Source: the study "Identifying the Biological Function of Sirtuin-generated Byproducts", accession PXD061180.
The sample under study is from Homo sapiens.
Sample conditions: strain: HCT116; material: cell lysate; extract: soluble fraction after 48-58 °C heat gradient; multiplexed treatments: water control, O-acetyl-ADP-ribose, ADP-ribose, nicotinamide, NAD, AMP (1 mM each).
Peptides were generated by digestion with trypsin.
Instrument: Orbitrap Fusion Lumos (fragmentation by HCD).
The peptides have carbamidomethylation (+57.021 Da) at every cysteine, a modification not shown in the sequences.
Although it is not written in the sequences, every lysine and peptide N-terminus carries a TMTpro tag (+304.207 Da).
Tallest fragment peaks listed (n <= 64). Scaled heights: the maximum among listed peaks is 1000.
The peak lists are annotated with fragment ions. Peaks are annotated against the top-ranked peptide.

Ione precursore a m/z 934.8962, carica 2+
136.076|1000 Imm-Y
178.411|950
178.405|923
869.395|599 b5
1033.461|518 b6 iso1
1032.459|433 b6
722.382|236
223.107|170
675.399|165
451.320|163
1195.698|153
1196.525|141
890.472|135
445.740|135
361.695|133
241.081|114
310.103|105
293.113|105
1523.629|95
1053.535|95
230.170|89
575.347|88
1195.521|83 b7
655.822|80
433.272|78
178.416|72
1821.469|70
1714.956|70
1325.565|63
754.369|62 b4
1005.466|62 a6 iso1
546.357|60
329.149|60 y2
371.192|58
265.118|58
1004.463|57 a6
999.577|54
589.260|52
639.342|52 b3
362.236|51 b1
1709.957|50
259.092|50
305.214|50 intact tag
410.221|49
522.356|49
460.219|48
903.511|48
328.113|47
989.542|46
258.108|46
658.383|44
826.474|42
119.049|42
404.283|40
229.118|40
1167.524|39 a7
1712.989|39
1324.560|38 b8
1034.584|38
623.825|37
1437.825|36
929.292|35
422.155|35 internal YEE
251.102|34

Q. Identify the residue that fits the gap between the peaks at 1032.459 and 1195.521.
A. The residue mass of tyrosine (Y) is 163.063, which matches the gap of 163.062.

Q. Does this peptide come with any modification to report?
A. No modifications to list.

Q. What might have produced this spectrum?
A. GYNDDYYEESYF
How sure: high

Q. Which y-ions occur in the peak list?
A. y2.

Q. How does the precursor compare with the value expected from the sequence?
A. From the calculated m/z, 934.8947, an error of +1.6 ppm follows.